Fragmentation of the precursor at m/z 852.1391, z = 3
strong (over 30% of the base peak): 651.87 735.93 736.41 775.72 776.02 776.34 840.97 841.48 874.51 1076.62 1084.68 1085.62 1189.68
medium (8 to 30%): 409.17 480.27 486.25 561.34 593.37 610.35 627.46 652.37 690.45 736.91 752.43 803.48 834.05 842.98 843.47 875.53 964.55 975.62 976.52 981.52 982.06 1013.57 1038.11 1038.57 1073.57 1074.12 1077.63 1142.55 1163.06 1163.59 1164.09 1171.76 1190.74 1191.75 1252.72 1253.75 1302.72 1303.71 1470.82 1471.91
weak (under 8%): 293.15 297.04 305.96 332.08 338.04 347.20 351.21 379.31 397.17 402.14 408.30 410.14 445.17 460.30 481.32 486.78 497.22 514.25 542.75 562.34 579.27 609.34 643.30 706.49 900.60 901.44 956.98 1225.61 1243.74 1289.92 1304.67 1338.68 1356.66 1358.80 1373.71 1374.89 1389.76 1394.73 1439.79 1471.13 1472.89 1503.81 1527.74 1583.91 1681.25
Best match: AREIVYAAPLPAPLQEEILAAYR - secure
Modified residues: none | Chemical formula: C118H188N30O33 | Calculated mass: 2553.3955 Da | Mass error: -0.0 ppm | Explained intensity: 39% | Bonds covered: 11 of 22 | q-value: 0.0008 | Order taken from the database: A1-A7, P13-Q15, A21-R23
Ions assigned:
735.93	y(13)^2+
1084.68	b(10)
874.51	b(8)
651.87	y(11)^2+
840.97	y(15)^2+
1085.62	b(10) isotope
1302.72	y(11)
875.53	b(8) isotope
803.48	b(7)
1470.82	y(13)
1252.72	b(12)
1038.57	b(19)^2+
480.27	y(4)
1073.57	b(20)^2+
409.17	y(3)
486.25	b(9)^2+
1303.71	y(11) isotope
593.37	y(5)
964.55	y(8)
1253.75	b(12) isotope
981.52	b(18)^2+
542.75	b(10)^2+
706.49	y(6)
481.32	y(4) isotope
1373.71	y(12)
410.14	y(3) isotope
1374.89	y(12) isotope
1583.91	y(14)

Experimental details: Acetone-precipitated cell pellets dissolved in urea/thiourea, reduced (DTT), alkylated (iodoacetamide), digested with Lys-C then trypsin, STAGE tips; nanoACQUITY UPLC HSS T3 column, 180 min gradient, LTQ Orbitrap Elite positive mode, CID ion trap MS/MS. Recorded for this sample: organism: Sulfobacillus thermosulfidooxidans; strain: DSM 9293; genome: GCF_900176145.1; material: planktonic cells. Proteolysis: trypsin. Mass spectrometer: LTQ Orbitrap Elite. Fragment tolerance: 0.5 m/z.